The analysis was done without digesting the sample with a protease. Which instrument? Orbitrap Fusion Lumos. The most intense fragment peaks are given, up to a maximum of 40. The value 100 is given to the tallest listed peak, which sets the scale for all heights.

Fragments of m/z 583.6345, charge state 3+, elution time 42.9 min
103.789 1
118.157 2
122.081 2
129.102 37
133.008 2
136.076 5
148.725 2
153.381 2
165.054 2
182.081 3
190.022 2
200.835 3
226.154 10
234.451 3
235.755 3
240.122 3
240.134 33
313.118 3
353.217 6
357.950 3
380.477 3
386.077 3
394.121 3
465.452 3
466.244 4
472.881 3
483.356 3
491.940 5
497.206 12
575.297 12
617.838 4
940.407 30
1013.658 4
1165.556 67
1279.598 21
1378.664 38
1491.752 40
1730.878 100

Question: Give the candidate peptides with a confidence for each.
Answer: EKIVNPKGEEKPSMY
Probability: 99%

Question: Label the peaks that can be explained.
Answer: 136.076: imm. Y, 182.081: y1, 226.154: internal PK, 240.134: b2-H2O, 313.118: y2, 353.217: b3-H2O, 497.206: y4, 617.838: b11-H2O++, 940.407: y8, 1165.556: y10, 1279.598: y11, 1378.664: y12, 1491.752: y13

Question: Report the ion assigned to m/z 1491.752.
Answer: At m/z 1491.752: y13, corresponding to the last 13 residues (IVNPKGEEKPSMY), charge 1+.

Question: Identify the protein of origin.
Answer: Proteasome activator complex subunit 2 (PSME2, Q9UL46), residues 225 to 239.

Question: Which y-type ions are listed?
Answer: y1, y2, y4, y8, y10, y11, y12 and y13.

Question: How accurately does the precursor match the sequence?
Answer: With a calculated m/z of 583.6344, the error comes to +0.1 ppm.